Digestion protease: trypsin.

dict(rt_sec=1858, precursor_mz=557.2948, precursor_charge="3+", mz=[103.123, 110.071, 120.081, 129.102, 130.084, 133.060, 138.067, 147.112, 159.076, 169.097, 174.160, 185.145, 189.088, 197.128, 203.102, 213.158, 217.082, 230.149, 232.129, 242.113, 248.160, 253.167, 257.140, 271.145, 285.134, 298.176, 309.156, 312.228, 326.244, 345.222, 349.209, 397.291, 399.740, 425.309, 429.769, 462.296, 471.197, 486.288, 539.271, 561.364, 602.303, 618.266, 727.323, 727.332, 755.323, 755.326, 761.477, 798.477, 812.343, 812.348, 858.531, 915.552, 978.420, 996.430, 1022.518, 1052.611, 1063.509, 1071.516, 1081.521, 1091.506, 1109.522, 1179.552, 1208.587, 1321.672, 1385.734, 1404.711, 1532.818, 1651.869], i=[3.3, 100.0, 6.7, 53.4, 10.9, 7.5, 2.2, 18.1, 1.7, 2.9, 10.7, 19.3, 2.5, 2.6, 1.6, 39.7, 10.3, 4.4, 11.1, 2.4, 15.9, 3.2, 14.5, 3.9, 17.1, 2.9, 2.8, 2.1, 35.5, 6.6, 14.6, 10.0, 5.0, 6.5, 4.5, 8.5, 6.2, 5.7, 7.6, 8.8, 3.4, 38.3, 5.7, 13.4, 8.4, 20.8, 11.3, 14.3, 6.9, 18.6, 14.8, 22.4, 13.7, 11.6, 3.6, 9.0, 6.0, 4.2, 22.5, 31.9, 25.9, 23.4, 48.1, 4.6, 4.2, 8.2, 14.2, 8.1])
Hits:
* HFEGFHGPSIVITTK: secure, 99%
Formula: C78H116N20O21; Monoisotopic mass: 1668.8624 Da; Precursor mass error: +0.1 ppm; Explained intensity: 77%; Cleavages seen: 13 of 14; Residues the ladder does not order: E3-G4
Peaks accounted for: [(110.071, "imm(H)"), (129.102, "y1-18"), (1208.587, "b11"), (213.158, "internal IV"), (618.266, "b5"), (326.244, "internal IVI"), (1091.506, "b10-18"), (1109.522, "b10"), (1081.521, "a10"), (915.552, "y9"), (755.326, "b6"), (812.348, "b7"), (147.112, "y1"), (285.134, "b2"), (248.160, "y2"), (858.531, "y8"), (349.209, "y3"), (257.140, "a2"), (1532.818, "y14"), (978.420, "b9-18"), (727.332, "a6"), (996.430, "b9"), (761.477, "y7"), (130.084, "y1-17"), (1052.611, "y10"), (561.364, "y5"), (462.296, "y4"), (1404.711, "b13-18"), (120.081, "imm(F)"), (471.197, "b4"), (1321.672, "b12"), (429.769, "y8^2+"), (230.149, "y2-18"), (1385.734, "y13"), (298.176, "internal PSI"), (242.113, "internal GPS"), (203.102, "internal TT")]